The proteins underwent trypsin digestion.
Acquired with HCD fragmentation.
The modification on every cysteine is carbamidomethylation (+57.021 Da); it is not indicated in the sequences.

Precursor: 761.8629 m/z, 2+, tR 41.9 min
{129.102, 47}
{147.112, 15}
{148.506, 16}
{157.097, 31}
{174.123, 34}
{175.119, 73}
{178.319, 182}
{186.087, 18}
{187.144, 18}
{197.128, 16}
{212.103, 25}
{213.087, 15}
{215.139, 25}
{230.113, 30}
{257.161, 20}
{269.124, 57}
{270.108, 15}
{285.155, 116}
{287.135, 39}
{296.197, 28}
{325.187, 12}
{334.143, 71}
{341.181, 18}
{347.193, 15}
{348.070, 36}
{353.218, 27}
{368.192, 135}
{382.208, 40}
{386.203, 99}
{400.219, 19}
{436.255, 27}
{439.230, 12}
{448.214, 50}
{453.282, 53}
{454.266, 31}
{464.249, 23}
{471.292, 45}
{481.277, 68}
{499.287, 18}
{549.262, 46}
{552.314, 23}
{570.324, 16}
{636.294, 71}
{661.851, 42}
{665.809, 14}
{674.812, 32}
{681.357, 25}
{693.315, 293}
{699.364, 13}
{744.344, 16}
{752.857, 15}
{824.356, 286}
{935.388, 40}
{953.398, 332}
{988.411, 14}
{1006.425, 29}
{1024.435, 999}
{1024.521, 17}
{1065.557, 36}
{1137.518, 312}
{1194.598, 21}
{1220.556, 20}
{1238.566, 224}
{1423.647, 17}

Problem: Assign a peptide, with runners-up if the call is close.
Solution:
* VGQTIAEMGSTGTDR [0.99]

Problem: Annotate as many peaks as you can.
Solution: {"y10": 1024.435, "y9": 953.398, "y11": 1137.518, "y7": 693.315, "y8": 824.356, "y12": 1238.566, "b4-H2O": 368.192, "b3": 285.155, "b4": 386.203, "y1": 175.119, "y6": 636.294, "b5-H2O": 481.277, "internal GQT-H2O": 269.124, "y4": 448.214, "a2": 129.102, "y5": 549.262, "a5": 471.292, "y9-H2O": 935.388, "internal GQT": 287.135, "y13-H2O++": 674.812, "b2": 157.097, "internal QT": 230.113, "y10-H2O": 1006.425, "internal QT-H2O": 212.103, "internal TI": 215.139, "b7-H2O": 681.357, "b6-H2O": 552.314, "a3": 257.161, "y12-H2O": 1220.556, "internal GQTI": 400.219, "internal GQ": 186.087, "b5": 499.287, "internal TI-CO": 187.144, "y14": 1423.647, "internal TI-H2O": 197.128, "b6": 570.324, "precursor-H2O++": 752.857, "b7": 699.364}